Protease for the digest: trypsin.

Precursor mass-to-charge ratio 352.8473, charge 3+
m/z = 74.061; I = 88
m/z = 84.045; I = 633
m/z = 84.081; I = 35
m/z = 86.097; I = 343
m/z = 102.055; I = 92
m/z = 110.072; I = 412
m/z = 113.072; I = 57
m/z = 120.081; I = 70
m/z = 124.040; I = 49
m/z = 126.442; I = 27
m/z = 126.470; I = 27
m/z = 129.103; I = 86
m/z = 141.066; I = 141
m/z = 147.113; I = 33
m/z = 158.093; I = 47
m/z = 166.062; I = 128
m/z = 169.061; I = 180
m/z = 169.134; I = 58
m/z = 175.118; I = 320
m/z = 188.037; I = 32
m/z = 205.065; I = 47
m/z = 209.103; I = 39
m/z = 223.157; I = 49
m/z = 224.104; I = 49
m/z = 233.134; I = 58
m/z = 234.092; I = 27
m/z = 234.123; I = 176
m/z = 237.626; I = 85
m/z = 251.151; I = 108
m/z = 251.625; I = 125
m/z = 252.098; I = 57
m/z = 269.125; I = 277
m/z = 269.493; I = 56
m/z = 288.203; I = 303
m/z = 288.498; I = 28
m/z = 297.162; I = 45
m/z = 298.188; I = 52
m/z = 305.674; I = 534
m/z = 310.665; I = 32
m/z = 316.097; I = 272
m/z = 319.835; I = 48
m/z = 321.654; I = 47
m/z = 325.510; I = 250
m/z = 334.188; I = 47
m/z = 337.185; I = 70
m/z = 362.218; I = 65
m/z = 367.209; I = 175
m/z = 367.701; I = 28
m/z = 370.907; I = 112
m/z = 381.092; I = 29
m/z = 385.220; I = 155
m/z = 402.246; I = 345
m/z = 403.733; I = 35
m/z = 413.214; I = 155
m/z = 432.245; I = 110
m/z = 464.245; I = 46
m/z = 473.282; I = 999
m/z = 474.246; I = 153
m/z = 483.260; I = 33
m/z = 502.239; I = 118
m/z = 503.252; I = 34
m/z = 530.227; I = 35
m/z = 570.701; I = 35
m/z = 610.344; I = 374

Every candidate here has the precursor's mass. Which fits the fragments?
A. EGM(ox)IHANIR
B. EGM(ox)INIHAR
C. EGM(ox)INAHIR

The answer is A.

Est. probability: 0.99
Annotation: 175.118: y1 +R, 288.203: y2 +I, 402.246: y3 +N, 473.282: y4 +A, 610.344: y5 +H, 305.674: y5++, 362.218: y6++ +I, 464.245: y8++ +GM(ox), 158.093: y1-NH3, 385.220: y3-NH3, 297.162: y5-NH3++, 432.245: y8-CH4SO++, 169.061: b2-H2O, 316.097: b3-H2O, 102.055: a1, 205.065: internal-GM(ox), 209.103: internal-HA, 223.157: internal-IH-CO, 251.151: internal-IH, 84.045: immonium E-H2O, 86.097: immonium L/I, 110.072: immonium H